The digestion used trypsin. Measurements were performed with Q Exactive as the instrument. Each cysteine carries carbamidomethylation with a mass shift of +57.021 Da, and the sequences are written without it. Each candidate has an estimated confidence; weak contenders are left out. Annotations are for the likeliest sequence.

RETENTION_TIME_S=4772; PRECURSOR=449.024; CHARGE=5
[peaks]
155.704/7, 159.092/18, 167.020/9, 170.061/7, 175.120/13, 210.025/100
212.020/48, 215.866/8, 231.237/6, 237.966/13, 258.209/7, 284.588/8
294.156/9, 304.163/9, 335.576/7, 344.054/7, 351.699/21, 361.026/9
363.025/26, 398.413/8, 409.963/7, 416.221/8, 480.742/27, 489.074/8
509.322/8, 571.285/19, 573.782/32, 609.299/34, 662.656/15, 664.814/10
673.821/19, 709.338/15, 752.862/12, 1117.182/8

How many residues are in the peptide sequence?
The peptide is 19 residues long.

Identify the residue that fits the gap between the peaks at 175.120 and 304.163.
The residue matching the gap of 129.043 is glutamate (E), residue mass 129.043.

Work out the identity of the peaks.
175.120: y1 +R
304.163: y2 +E
351.699: y5^2 +IRE
416.221: y6^2 +E
480.742: y7^2 +E
573.782: y8^2 +W
673.821: y10^2 +EA
709.338: y11^2 +A
752.862: y12^2 +S
662.656: y16^3
609.299: b6
664.814: y10-18^2
294.156: internal GVH
159.092: W immonium

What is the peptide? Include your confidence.
VGVHTDKSAEAWEEIREER [confident, 99%]

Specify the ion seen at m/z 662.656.
That's y16^3 at m/z 662.656, in other words the last 16 residues (HTDKSAEAWEEIREER), charge 3+.

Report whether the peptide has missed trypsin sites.
Total missed: 2 (after K7 and R16).

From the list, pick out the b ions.
b6.